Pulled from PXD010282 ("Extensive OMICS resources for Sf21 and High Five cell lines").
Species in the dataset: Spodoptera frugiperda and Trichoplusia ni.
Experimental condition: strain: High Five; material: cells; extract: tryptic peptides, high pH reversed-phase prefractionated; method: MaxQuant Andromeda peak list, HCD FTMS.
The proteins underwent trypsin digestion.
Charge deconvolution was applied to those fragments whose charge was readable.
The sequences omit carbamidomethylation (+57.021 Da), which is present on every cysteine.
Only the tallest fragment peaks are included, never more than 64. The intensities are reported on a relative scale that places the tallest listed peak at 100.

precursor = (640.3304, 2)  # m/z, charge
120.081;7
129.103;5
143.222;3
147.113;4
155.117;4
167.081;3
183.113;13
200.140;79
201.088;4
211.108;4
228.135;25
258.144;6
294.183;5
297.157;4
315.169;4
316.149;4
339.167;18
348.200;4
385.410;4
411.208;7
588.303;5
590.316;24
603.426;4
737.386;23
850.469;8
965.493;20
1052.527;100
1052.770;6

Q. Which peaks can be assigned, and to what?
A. y1 +K = 147.113 | y5 = 590.316 | y6 +F = 737.386 | y7 +L = 850.469 | y8 +D = 965.493 | y9 +S = 1052.527 | b2 +NL = 228.135 | b3 +S = 315.169 | y1-H2O = 129.103 | y2-H2O = 258.144 | b2-NH3 = 211.108 | b3-H2O = 297.157 | a2 = 200.140 | internal LSD = 316.149 | imm. F = 120.081

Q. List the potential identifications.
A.
#1 NLSDLFSNLEK, probability 99%